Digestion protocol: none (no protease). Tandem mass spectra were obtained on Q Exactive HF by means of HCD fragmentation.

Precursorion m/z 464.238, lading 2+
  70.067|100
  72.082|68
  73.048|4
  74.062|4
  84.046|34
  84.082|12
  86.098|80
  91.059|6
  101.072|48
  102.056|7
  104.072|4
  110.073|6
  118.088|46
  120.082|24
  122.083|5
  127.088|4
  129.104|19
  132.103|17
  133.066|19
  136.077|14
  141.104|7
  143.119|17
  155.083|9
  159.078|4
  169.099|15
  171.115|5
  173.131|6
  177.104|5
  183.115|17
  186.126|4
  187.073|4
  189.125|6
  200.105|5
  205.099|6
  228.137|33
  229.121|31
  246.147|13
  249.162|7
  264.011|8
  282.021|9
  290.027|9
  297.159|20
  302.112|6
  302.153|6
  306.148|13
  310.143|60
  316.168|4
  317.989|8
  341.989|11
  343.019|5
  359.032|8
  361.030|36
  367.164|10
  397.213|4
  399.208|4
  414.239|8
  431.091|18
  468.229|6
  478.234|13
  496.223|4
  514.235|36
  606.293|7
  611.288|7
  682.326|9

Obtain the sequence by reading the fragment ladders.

Charge 2+ and m/z 464.238 put the neutral mass of the precursor at 926.461 Da.

Take water plus a proton (19.018) as the start and read the y series from the C-terminus:
y1 118.088: +99.070 = V
y2 246.147: +128.059 = Q
y4 414.239: +168.092 = a mass that would fit A + P
Whole peptide (MH+) minus the last y ion: 513.23 = an unread stretch

b-ion series, N-terminus onward, starting at 1.007 (a proton):
b2 205.099: +204.092 = a mass that would fit F + G
b3 302.153: +97.054 = P
b4 399.208: +97.055 = P
b5 514.235: +115.027 = D
b6 611.288: +97.053 = P
b7 682.326: +71.038 = A
Mass difference, last b ion to MH+ minus H2O: 227.13 = a mass that would fit A + R, or L/I + N, or Q + V

Together the steps give [204.092 Da]PPDPAQV, with each open stretch written as its mass.

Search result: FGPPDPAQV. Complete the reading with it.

204.092 Da is FG, whose residues add up to 204.090.
Calculated mass 926.450 Da; observed 926.461 Da.

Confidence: 99%
Ion assignments:
70.067 immonium P
72.082 immonium V
84.046 immonium Q-NH3
101.072 immonium Q
118.088 y1
120.082 immonium F
177.104 a2
205.099 b2
228.137 y2-H2O
229.121 y2-NH3
246.147 y2
297.159 int PAQ
302.153 b3
310.143 int PPD
367.164 int GPPD
397.213 y4-NH3
399.208 b4
414.239 y4
478.234 int PPDPA
496.223 b5-H2O
514.235 b5
606.293 int PPDPAQ
611.288 b6
682.326 b7